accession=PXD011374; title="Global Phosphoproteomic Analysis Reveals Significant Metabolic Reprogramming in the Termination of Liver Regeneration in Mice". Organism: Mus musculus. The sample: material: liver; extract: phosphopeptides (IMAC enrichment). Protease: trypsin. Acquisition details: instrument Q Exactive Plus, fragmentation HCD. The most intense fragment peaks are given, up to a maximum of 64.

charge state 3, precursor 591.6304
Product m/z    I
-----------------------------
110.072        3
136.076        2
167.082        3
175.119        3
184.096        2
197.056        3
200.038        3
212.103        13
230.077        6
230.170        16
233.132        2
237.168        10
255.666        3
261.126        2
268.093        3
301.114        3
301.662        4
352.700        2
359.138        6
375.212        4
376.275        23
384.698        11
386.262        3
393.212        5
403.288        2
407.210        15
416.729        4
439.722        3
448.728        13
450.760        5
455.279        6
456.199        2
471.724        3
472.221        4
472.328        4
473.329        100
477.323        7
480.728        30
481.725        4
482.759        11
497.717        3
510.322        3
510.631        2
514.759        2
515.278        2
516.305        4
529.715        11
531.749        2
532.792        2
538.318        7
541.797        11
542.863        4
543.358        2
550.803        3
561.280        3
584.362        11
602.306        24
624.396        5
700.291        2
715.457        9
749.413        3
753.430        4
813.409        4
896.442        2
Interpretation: (tmt)-GVS(ph)M(ox)PNM(ox)LEPK(tmt) [almost certain, 99%]
PTMs: a TMT 6/10/11-plex tag on the N-terminus, phosphorylation on S3, oxidation on M4, oxidation on M7 and a TMT 6/10/11-plex tag on K11; Molecular formula: C67[13C]8H128N15[15N]2O25PS2; Monoisotopic mass: 1771.8655 Da; Precursor mass error: +2.2 ppm; Matched intensity: 45%; Bonds covered: 5 of 10; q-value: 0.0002; Protein match: Actin-binding LIM protein 1 (Ablim1, Q8K4G5); Residues: 787-797
Fragment matches: 473.329 -> y2; 376.275 -> y1; 230.170 -> whole tag; 212.103 -> PN internal; 584.362 -> y3-H2O; 237.168 -> y2++; 715.457 -> y4; 455.279 -> b3-H3PO4; 359.138 -> M(ox)PN internal; 813.409 -> b6-H3PO4; 472.221 -> PNM(ox)L internal; 386.262 -> b2; 233.132 -> M(ox)L-CO internal; 700.291 -> b4; 261.126 -> M(ox)L internal